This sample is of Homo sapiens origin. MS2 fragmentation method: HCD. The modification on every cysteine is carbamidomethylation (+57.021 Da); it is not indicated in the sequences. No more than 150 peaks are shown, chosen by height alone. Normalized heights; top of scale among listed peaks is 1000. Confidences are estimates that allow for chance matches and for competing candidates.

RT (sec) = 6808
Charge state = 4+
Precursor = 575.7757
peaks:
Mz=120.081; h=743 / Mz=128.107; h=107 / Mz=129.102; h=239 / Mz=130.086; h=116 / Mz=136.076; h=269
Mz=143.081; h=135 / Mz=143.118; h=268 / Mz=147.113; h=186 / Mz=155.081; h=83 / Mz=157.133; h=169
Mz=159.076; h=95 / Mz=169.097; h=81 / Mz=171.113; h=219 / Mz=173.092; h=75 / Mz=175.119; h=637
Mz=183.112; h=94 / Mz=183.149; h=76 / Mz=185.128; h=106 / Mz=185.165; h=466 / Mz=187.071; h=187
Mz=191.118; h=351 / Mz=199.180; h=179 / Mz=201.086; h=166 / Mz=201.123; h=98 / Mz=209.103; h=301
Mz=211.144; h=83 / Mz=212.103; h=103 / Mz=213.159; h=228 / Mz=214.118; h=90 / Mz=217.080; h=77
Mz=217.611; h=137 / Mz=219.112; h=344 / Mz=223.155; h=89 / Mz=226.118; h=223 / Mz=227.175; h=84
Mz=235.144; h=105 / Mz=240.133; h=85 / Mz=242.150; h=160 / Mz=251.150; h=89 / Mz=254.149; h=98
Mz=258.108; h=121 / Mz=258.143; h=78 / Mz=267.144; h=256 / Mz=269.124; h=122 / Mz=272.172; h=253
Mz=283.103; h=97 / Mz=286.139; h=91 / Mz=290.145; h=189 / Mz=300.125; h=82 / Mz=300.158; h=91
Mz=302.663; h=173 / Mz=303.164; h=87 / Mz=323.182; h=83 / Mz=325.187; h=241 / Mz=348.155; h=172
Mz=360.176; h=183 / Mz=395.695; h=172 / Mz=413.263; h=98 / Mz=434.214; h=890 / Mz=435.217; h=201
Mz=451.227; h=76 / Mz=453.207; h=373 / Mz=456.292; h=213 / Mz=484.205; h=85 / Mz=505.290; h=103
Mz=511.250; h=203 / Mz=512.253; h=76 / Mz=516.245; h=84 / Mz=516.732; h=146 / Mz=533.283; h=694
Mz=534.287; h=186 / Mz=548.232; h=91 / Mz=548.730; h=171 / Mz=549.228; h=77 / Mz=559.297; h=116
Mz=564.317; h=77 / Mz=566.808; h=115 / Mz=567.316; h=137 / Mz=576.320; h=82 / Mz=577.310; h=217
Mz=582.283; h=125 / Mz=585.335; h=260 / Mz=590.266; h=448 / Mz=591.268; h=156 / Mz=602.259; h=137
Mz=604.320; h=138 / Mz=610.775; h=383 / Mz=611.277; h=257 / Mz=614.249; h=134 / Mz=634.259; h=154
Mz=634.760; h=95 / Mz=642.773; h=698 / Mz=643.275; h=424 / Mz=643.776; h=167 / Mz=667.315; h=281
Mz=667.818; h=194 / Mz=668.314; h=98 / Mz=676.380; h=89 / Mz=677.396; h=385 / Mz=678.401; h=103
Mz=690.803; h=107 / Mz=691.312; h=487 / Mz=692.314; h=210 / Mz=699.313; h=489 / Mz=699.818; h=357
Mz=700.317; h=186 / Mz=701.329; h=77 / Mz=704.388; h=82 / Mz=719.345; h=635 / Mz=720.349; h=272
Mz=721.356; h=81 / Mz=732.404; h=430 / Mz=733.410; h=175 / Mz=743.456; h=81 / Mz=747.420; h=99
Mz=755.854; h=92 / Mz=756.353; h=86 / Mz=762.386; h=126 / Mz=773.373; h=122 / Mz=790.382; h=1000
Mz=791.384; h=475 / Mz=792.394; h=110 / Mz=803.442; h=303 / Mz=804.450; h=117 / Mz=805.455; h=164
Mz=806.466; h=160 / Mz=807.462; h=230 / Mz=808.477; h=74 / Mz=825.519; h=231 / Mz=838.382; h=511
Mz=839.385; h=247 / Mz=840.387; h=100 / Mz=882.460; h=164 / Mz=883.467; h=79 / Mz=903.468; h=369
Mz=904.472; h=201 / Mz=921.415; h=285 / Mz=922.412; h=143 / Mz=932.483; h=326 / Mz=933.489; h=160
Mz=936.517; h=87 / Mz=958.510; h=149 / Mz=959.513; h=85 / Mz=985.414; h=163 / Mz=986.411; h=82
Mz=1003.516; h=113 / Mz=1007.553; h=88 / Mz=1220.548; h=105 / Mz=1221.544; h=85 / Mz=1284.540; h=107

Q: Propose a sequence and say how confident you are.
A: HAPQVADAILGNQM[Oxidation]FTHYDR (confidence 99%)

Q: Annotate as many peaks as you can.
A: [(120.081, "F immonium"), (136.076, "Y immonium"), (143.118, "internal-VA-CO"), (157.133, "internal-AI-CO"), (159.076, "internal-AD-CO"), (169.097, "internal-AP"), (171.113, "internal-VA"), (175.119, "y1"), (185.128, "internal-AI"), (187.071, "internal-AD"), (199.180, "internal-IL-CO"), (209.103, "b2"), (217.611, "b4++"), (226.118, "internal-PQ"), (227.175, "internal-IL"), (258.108, "internal-ADA"), (267.144, "b5++"), (286.139, "internal-VAD"), (290.145, "y2"), (302.663, "b6++"), (303.164, "b6++ iso1"), (325.187, "internal-PQV"), (360.176, "b7++"), (395.695, "b8++"), (434.214, "b4"), (435.217, "b4 iso1"), (453.207, "y3"), (484.205, "y7-H2O++"), (505.290, "a5"), (511.250, "internal-PQVAD"), (512.253, "internal-PQVAD iso1"), (533.283, "b5"), (534.287, "b5 iso1"), (548.232, "y8-H2O++"), (548.730, "y8-NH3++"), (549.228, "y8-NH3++ iso1"), (576.320, "a6"), (582.283, "internal-PQVADA"), (590.266, "y4"), (591.268, "y4 iso1"), (604.320, "b6"), (610.775, "y10-CH4SO++"), (611.277, "y10-CH4SO++ iso1"), (634.259, "y10-NH3++"), (634.760, "y10-NH3++ iso1"), (642.773, "y10++"), (643.275, "y10++ iso1"), (643.776, "y10++ iso2"), (667.315, "y11-CH4SO++"), (667.818, "y11-CH4SO++ iso1"), (668.314, "y11-CH4SO++ iso2"), (690.803, "y11-NH3++"), (691.312, "y5"), (692.314, "y5 iso1"), (699.313, "y11++"), (699.818, "y11++ iso1"), (700.317, "y11++ iso2"), (701.329, "b7-H2O"), (719.345, "b7"), (720.349, "b7 iso1"), (721.356, "b7 iso2"), (755.854, "y12++"), (756.353, "y12++ iso1"), (762.386, "a8"), (790.382, "b8"), (791.384, "b8 iso1"), (792.394, "b8 iso2"), (838.382, "y6"), (839.385, "y6 iso1"), (840.387, "y6 iso2"), (903.468, "b9"), (904.472, "b9 iso1"), (921.415, "y7-CH4SO"), (922.412, "y7-CH4SO iso1"), (985.414, "y7"), (986.411, "y7 iso1"), (1220.548, "y10-CH4SO"), (1221.544, "y10-CH4SO iso1"), (1284.540, "y10")]